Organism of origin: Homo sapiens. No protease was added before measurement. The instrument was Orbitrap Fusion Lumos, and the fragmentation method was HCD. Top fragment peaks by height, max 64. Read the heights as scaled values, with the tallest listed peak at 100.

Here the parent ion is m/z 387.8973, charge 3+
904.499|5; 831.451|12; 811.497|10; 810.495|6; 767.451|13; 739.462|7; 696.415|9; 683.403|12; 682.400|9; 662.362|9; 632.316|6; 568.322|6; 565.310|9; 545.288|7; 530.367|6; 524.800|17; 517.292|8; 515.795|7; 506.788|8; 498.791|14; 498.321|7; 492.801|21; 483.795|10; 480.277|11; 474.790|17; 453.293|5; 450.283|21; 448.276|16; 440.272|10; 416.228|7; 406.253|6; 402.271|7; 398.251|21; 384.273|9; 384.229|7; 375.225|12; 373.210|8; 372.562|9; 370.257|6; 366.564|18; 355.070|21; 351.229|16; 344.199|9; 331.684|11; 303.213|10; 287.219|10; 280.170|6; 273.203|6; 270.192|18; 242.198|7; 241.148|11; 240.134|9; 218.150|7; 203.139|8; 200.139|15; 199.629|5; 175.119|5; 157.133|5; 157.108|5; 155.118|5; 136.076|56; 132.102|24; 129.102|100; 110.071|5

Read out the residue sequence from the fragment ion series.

Charge 3+ and m/z 387.8973 put the neutral mass of the precursor at 1160.670 Da.

y-ion ladder, read starting at the C-terminus, from H2O plus a proton (19.018):
y1 132.102: +113.084 = L/I
y2 203.139: +71.037 = A
y4 402.271: +199.132 = tentatively A + K, order unknown
y5 530.367: +128.096 = K
What remains between the final y ion and the whole peptide (MH+)? 631.31 = unidentified residues

b ladder from the N-terminus, baseline proton = 1.007:
b2 270.192: +269.185 = tentatively L/I + R, order unknown
b3 398.251: +128.059 = Q
b4 545.288: +147.037 = M(+15.99)
b5 632.316: +87.028 = S
b7 831.451: +199.135 = tentatively A + K, order unknown
Whole peptide (MH+, less water) minus the last b ion: 312.22 = maybe R + R

From b 831.451, y 402.271 and the neutral mass: 71.04 = A
From b 831.451, y 203.139 and the neutral mass: 128.09 = K

So far the sequence reads (269.185 Da)QM[Oxidation]SKAKAL, with masses in place of the unread parts. Mass does not tell L from I, so L stands for either.

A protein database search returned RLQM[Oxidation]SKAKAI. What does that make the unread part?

269.185 = RL (calculated 269.185)
Peptide mass: 1160.670 Da (calculated).

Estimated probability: 99%
Peak assignments:
132.102  y1
203.139  y2
402.271  y4
530.367  y5
270.192  b2
398.251  b3
199.629  b3++
545.288  b4
632.316  b5
831.451  b7
416.228  b7++
480.277  b8++
515.795  b9++
568.322  b5-CH4SO
696.415  b6-CH4SO
767.451  b7-CH4SO
506.788  b9-H2O++
242.198  a2
370.257  a3
517.292  a4
366.564  precursor-CH4SO+++
Probably co-isolated: RVKNPDKRF, 3+, precursor 387.23. Ions: b3 384.273, y3 450.283, y4 565.310, y5 662.362, y7 904.499